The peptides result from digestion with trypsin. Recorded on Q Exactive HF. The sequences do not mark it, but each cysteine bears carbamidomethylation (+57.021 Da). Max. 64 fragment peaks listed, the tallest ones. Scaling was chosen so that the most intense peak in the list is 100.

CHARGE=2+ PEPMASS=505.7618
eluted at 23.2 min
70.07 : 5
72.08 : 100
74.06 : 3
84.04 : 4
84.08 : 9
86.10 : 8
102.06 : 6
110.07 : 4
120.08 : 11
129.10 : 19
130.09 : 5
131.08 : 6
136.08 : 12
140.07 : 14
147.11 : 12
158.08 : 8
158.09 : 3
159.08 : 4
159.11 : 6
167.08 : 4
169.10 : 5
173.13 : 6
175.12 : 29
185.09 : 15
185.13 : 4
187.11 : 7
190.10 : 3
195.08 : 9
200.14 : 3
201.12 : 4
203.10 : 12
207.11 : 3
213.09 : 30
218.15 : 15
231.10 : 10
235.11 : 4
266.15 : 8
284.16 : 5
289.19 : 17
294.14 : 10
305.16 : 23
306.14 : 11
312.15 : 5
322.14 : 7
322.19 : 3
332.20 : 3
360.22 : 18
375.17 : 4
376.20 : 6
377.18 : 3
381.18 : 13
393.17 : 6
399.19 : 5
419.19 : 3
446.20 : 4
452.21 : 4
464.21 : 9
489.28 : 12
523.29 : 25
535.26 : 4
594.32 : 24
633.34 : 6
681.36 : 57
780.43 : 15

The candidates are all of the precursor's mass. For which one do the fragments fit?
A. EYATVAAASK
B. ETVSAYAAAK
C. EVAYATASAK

The peptide is ETVSAYAAAK (B). The matched b and y ions number 1 for A, 9 for B and 2 for C.

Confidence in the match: 99%
What each peak is: y1 at 147.11; y2 at 218.15; y3 at 289.19; y4 at 360.22; y5 at 523.29; y6 at 594.32; y7 at 681.36; y8 at 780.43; b2 at 231.10; y1-H2O at 129.10; y1-NH3 at 130.09; y2-H2O at 200.14; y2-NH3 at 201.12; b2-H2O at 213.09; b3-H2O at 312.15; b4-H2O at 399.19; a1 at 102.06; a2 at 203.10; internal SA-CO at 131.08; internal SA at 159.08; internal VS-CO at 159.11; internal VS-H2O at 169.10; internal VS at 187.11; internal AY-CO at 207.11; internal AY at 235.11; internal AYA at 306.14; internal SAY at 322.14; internal AYAA at 377.18; internal SAYA at 393.17; imm V at 72.08; imm T at 74.06; imm E-H2O at 84.04; imm K-NH3 at 84.08; imm Y at 136.08